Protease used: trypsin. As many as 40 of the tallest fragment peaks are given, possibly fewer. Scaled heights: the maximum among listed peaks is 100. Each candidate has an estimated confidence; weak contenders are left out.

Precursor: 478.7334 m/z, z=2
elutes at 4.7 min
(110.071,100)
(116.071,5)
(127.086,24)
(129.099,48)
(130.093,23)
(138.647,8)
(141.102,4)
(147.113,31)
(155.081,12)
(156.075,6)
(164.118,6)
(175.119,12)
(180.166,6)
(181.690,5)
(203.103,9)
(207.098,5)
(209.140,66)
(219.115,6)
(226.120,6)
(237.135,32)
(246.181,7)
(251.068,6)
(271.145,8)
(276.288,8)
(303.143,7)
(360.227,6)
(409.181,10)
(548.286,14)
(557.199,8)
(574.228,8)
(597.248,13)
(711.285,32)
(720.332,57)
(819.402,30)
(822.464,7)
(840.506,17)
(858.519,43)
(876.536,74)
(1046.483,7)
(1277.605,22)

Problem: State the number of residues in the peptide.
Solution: Number of residues: 9.

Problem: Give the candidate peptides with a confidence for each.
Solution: HVGDMGNVK 99%

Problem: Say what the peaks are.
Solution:
147.113	y1 +K
246.181	y2 +V
360.227	y3 +N
548.286	y5 +MG
720.332	y7 +GD
819.402	y8 +V
237.135	b2 +HV
409.181	b4 +GD
597.248	b6 +MG
711.285	b7 +N
209.140	a2
110.071	imm. H

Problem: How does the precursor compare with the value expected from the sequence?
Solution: The computed m/z is 478.7346; the error is therefore -2.4 ppm.

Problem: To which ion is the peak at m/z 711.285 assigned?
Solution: The signal at m/z 711.285 corresponds to b7, namely the first 7 residues (HVGDMGN), charge 1+.